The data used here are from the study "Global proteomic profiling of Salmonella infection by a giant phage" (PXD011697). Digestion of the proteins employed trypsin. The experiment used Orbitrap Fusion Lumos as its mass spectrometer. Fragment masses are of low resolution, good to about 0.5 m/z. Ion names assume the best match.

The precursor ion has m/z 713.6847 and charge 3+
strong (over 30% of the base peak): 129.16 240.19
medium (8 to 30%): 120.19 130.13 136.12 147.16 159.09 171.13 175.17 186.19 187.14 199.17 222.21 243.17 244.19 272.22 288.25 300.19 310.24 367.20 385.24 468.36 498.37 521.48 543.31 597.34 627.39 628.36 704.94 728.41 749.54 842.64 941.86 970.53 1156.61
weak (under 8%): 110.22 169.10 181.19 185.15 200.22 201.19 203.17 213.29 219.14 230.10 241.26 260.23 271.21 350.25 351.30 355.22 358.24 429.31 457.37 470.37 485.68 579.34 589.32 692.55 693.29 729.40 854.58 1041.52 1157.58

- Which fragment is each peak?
  y1-H2O (129.16); imm(Y) (136.12); y1 (147.16); imm(W) (159.09); a2 (230.10); b2-H2O (240.19); y2 (310.24); b3 (355.22); y7^2+ (457.37); y4 (468.36); y9^2+ (521.48); y5 (597.34); y11^2+ or y16^3+ (628.36); y6 (728.41); y6 iso1 (729.40); y13^2+ (749.54); y14^2+ (842.64); y16^2+ (941.86); y8 (970.53); y9 (1041.52); y10 (1156.61); y10 iso1 (1157.58)

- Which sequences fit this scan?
  EKPTWLEVDAGK(+57.02)MEGTYK
Probability: 90%

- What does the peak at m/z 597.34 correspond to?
  m/z 597.34, ion y5, the last 5 residues (EGTYK), charge 1+.

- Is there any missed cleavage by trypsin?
  Count: 0.